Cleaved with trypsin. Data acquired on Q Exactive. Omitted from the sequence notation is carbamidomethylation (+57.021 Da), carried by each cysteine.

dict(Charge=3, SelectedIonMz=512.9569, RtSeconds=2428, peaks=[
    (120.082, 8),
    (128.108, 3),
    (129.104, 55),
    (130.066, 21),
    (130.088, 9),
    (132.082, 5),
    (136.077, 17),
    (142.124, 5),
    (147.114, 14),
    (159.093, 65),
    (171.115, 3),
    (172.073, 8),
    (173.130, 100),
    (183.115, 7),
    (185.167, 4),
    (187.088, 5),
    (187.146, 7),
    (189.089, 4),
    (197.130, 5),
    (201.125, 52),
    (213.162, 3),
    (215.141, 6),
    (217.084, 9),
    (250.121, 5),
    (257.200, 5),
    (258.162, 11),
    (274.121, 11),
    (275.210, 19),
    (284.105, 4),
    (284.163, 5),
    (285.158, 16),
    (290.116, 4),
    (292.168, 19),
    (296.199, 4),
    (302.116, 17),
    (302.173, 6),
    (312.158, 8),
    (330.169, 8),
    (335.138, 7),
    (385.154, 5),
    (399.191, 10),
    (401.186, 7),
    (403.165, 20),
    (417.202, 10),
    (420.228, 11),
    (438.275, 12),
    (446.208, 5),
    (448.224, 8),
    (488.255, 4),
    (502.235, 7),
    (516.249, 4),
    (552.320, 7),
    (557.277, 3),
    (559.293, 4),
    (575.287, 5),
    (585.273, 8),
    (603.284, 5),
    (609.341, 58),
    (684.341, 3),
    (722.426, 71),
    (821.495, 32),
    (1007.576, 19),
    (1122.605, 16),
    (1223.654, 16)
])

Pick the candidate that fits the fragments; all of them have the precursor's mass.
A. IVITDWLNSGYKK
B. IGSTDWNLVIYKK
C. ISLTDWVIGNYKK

Option C, ISLTDWVIGNYKK. b and y ions that find a matching peak: 4 for A, 4 for B and 11 for C.

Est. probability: 90%
Assignments: 173.130 a(2); 722.426 y(6); 159.093 imm W; 609.341 y(5); 129.104 y(1)-H2O; 201.125 b(2); 821.495 y(7); 403.165 internal-TDW; 275.210 y(2); 1007.576 y(8); 292.168 internal-YK; 136.077 imm Y; 302.116 internal-DW; 285.158 internal-IGN; 1223.654 y(10); 1122.605 y(9); 147.114 y(1); 438.275 y(3); 274.121 internal-DW-CO; 417.202 internal-SLTD; 130.088 y(1)-NH3; 217.084 internal-TD; 312.158 internal-LTD-H2O; 330.169 internal-LTD; 448.224 internal-IGNY; 172.073 internal-GN; 335.138 internal-GNY; 552.320 y(4); 502.235 internal-TDWV; 183.115 b(2)-H2O; 187.146 internal-LT-CO; 401.186 internal-DWV; 302.173 internal-SLT; 215.141 internal-LT; 197.130 internal-LT-H2O; 257.200 y(2)-H2O; 284.163 internal-SLT-H2O; 385.154 internal-TDW-H2O; 296.199 b(3)-H2O; 185.167 internal-VI-CO; 516.249 internal-LTDW; 189.089 internal-TD-CO; 171.115 internal-IG; 213.162 internal-VI